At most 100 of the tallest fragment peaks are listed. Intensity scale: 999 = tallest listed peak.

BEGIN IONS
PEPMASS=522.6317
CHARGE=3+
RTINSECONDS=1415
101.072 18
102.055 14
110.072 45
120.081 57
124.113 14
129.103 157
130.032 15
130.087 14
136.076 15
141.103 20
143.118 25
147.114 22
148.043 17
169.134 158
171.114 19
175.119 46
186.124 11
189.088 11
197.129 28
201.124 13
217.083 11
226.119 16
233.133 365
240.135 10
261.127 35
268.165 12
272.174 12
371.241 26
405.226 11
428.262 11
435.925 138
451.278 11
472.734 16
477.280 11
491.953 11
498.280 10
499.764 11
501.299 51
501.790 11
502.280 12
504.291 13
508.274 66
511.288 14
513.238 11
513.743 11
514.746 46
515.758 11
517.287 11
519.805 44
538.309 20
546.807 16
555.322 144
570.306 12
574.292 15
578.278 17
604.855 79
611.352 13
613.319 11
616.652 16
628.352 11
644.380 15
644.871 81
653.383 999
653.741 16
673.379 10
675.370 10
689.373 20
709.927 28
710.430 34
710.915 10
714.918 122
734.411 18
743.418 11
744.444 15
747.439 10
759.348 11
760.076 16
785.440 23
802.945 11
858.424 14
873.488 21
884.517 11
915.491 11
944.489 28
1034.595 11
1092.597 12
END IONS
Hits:
- M[+15.9949]LPVAHVFNRLPR: 99%
Modifications: oxidation on M1
Chemical formula: C71H116N22O16S
Monoisotopic mass: 1564.8660 Da
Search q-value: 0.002
What each peak is: 110.072 (imm H), 120.081 (imm F), 143.118 (int. VA-CO), 171.114 (int. VA), 175.119 (y(1)), 197.129 (b(2)-CH4SO), 233.133 (a(2)), 261.127 (b(2)), 268.165 (int. PVA), 272.174 (y(2)), 405.226 (int. PVAH), 435.925 (y(11) 3+), 451.278 (y(7) 2+), 501.299 (parent-CH4SO 3+), 504.291 (int. PVAHV), 511.288 (y(8)-NH3 2+), 517.287 (int. VFNR), 519.805 (y(8) 2+), 546.807 (y(9)-NH3 2+), 555.322 (y(9) 2+), 604.855 (y(10) 2+), 644.871 (y(11)-NH3 2+), 653.383 (y(11) 2+), 709.927 (y(12) 2+), 710.430 (y(12) 2+ isotope), 785.440 (y(6)-NH3), 884.517 (y(7)-NH3), 1092.597 (y(9)-NH3)

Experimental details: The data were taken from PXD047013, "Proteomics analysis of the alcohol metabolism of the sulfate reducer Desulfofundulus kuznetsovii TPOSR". The sample material stems from Desulfofundulus sp. TPOSR. Proteins were digested with trypsin. Measured on Orbitrap Exploris 480 (HCD).